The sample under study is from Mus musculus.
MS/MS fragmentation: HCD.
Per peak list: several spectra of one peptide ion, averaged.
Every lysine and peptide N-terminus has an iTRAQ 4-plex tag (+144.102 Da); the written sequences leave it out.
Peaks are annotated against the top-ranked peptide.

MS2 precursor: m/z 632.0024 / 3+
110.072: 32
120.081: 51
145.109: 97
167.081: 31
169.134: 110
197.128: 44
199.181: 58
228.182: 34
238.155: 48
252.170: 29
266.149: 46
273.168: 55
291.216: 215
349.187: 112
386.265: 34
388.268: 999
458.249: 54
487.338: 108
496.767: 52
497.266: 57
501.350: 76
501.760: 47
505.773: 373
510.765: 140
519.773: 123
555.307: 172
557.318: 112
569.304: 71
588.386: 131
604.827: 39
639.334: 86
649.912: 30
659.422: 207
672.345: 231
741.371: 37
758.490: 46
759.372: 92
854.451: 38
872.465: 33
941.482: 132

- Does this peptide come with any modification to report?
  Yes, modified as follows: phosphorylation on S8.

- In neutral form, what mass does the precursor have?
  A neutral mass of 1892.985 Da follows from (m/z − 1.00728) × 3.

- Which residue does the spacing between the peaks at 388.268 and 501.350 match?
  Between the peaks lies a gap of 113.082, matching leucine or isoleucine (L/I), for which the residue mass is 113.084.

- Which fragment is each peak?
  291.216,y1
388.268,y2
501.350,y3
588.386,y4
659.422,y5
758.490,y6
273.168,b1
458.249,b3
557.318,b4
672.345,b5
759.372,b6
872.465,b7
741.371,b6-H2O
854.451,b7-H2O
941.482,b8-H3PO4
169.134,int PV-CO
197.128,int PV
145.109,whole tag

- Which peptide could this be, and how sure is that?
  QQGVDSLS[Phospho]PVASLPK
ID confidence: 99%

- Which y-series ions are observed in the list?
  y1, y2, y3, y4, y5 and y6.

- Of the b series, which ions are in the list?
  b1, b3, b4, b5, b6 and b7.